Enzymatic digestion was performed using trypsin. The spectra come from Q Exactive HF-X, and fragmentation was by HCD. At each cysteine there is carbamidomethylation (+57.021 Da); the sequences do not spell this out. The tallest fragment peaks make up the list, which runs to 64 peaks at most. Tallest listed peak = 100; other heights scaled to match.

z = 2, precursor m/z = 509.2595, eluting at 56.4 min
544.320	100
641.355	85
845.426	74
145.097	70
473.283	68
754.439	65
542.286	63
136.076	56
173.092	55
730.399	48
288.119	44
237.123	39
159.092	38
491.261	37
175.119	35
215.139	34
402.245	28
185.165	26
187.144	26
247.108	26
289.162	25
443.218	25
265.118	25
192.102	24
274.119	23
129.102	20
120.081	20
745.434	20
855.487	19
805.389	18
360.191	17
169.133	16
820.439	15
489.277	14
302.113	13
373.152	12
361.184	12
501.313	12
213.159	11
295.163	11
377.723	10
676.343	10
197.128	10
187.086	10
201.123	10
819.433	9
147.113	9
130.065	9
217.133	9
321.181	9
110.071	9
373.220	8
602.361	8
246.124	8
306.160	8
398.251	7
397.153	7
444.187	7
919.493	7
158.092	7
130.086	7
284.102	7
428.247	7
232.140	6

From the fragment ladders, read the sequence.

Taking the precursor at m/z 509.2595 with its charge of 2+, we get a neutral mass of 1016.504 Da.

From the C-terminus, the y series, with water plus one proton (19.018) as its origin:
y1 175.119: +156.101 = R
y2 232.140: +57.021 = G
y3 289.162: +57.022 = G
y4 402.245: +113.083 = L/I
y5 473.283: +71.038 = A
y6 544.320: +71.037 = A
y7 730.399: +186.079 = W
y8 845.426: +115.027 = D
What is left from the last y ion to MH+: 172.09 = a gap that could be A + T

b series, read from the N-terminus, beginning at a proton (1.007):
b2 173.092: +172.085 = a gap that could be A + T
b3 288.119: +115.027 = D

So far the sequence reads [172.085]DWAALGGR, with masses in place of the unread parts. Leu and Ile weigh the same, so both are written L.

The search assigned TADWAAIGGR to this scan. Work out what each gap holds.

172.085: TA, 172.085 by calculation
Total: 1016.504 Da calculated, 1016.504 Da from the precursor.

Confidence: 99%
Matched peaks:
a2	145.097
y1-NH3	158.092
immonium W	159.092
b2	173.092
y1	175.119
y2	232.140
b3	288.119
y3	289.162
int(ADW)	373.152
y4	402.245
int(ADWA)	444.187
y5	473.283
y6	544.320
y7	730.399
y8	845.426